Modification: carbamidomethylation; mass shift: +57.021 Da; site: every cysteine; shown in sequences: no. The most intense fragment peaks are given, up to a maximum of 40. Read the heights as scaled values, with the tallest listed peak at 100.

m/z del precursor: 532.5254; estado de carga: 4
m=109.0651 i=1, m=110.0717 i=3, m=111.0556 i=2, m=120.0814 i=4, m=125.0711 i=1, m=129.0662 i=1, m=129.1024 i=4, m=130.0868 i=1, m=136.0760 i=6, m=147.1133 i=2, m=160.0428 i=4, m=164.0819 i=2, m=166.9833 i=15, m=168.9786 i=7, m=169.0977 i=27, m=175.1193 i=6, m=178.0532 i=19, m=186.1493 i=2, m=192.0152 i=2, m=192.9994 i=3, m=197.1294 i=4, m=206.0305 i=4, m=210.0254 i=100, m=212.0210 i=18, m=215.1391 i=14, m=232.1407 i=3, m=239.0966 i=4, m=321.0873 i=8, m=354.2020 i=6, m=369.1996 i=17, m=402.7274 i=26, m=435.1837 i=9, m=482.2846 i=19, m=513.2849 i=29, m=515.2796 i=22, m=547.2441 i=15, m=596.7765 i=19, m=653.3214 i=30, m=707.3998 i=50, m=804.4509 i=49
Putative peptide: EITM(+15.99)DHRPDVLPPQLHGR
Posterior probability: 90%
Modified residues: oxidation on M4 | Molecular formula: C91H147N29O28S | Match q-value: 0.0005 | From protein: Uncharacterized protein (CHLRE_16g673505v5, A8J3C5) | Location: 26-43 | Taxon: Chlamydomonas reinhardtii
Ions assigned: y6 at 707.3998, y7 at 804.4509, b11-H2O++ at 653.3214, y7++ at 402.7274, b10-H2O++ at 596.7765, y4 at 482.2846, y3 at 369.1996, b9-H2O++ at 547.2441, a2 at 215.1391, y6++ at 354.2020, y1 at 175.1193, y2 at 232.1407, Imm-H at 110.0717

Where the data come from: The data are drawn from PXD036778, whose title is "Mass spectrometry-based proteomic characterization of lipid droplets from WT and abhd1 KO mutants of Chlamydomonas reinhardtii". The specimen is from Chlamydomonas reinhardtii. Recorded for this sample: material: isolated lipid droplets; treatment: nitrogen starvation; genotype: abhd1-1 knockout. Enzyme: trypsin. Acquisition was done on Q Exactive HF.